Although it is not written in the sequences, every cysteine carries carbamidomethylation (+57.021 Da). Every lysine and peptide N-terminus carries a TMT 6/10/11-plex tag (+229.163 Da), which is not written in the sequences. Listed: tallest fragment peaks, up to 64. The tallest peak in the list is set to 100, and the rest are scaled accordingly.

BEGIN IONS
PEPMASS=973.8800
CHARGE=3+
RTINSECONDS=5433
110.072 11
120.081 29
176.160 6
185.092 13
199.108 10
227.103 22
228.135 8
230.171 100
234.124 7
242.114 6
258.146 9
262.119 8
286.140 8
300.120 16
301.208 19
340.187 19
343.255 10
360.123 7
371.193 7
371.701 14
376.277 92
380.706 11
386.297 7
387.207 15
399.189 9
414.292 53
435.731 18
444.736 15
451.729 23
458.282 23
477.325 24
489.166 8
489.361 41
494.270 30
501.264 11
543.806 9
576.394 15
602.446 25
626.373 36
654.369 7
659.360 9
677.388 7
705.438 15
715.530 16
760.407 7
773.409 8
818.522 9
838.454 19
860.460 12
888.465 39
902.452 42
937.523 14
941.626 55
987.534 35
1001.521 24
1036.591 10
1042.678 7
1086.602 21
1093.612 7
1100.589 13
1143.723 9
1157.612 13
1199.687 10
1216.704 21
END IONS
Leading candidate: ALPDM[Oxidation]EVVGLNFSSATTPELLLK
Conf.: 0.99
Calculated monoisotopic mass: 2918.6080 Da | Precursor mass error: +3.5 ppm | Share of listed intensity explained: 56% | Cleavages seen: 15 of 22 | Source protein: Cytoplasmic dynein 1 heavy chain 1 (Dync1h1, Q9JHU4) | Organism: Mus musculus | Stretches of unproven order: P3-D4, L10-A15, P18-E19
Peak assignments: {"376.277": "y1", "489.361": "y2", "602.446": "y3", "715.530": "y4", "941.626": "y6", "1042.678": "y7", "1143.723": "y8", "301.208": "b1", "414.292": "b2", "626.373": "b4", "773.409": "b5", "902.452": "b6", "1001.521": "b7", "1100.589": "b8", "1157.612": "b9", "838.454": "b6-CH4SO", "937.523": "b7-CH4SO", "1036.591": "b8-CH4SO", "1093.612": "b9-CH4SO", "386.297": "a2", "340.187": "internal-PEL", "360.123": "internal-PDM[Oxidation]", "371.193": "internal-ATTP", "489.166": "internal-PDM[Oxidation]E", "120.081": "F immonium", "230.171": "whole tag"}

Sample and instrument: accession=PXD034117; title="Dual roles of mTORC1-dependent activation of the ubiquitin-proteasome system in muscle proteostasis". The sample was taken from Mus musculus. Sample details: material: skeletal muscle. The proteins underwent trypsin digestion. Data acquired on Q Exactive HF.